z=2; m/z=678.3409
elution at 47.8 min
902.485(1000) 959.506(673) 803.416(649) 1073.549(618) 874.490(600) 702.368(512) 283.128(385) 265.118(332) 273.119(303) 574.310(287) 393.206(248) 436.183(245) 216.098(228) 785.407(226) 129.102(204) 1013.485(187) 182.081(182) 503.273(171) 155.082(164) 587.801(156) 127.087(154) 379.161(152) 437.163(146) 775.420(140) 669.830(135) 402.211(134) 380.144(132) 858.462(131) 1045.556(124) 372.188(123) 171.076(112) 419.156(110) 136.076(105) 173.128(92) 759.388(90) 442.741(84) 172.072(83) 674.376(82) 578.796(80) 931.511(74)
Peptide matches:
#1 RQFAAQTVGNTY, 0.99
PTMs: none; Calculated mass: 1354.6630 Da; Mass error: +3.2 ppm; Explained intensity: 87%; Bonds covered: 8 of 11; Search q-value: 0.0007; Observed mass: 1354.667 Da; Stretches of unproven order: R1-A4
Ions assigned: y(1) at 182.081, y(2) at 283.128, b(4) at 503.273, b(5) at 574.310, b(6) at 702.368, b(7) at 803.416, b(7)^2 at 402.211, b(8) at 902.485, b(9) at 959.506, b(10) at 1073.549, b(11)^2 at 587.801, y(2)-H2O at 265.118, y(3)-H2O at 379.161, y(3)-NH3 at 380.144, y(4)-H2O at 436.183, y(4)-NH3 at 437.163, b(7)-H2O at 785.407, b(7)-H2O^2 at 393.206, b(8)-H2O^2 at 442.741, b(11)-H2O^2 at 578.796, a(6) at 674.376, a(7) at 775.420, a(8) at 874.490, a(9) at 931.511, a(10) at 1045.556, prec-NH3^2 at 669.830, int. GN at 172.072, int. NT at 216.098, int. GNT at 273.119, int. AAQT at 372.188, imm(Y) at 136.076

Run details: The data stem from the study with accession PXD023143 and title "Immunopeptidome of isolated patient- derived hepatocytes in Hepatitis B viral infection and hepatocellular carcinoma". Sample species: Homo sapiens. Sample conditions: extract: HLA-I bound peptides (immunoprecipitation). The peptides went into the measurement without being digested by a protease. The mass spectrometer used was Orbitrap Fusion Lumos, with HCD as the fragmentation method.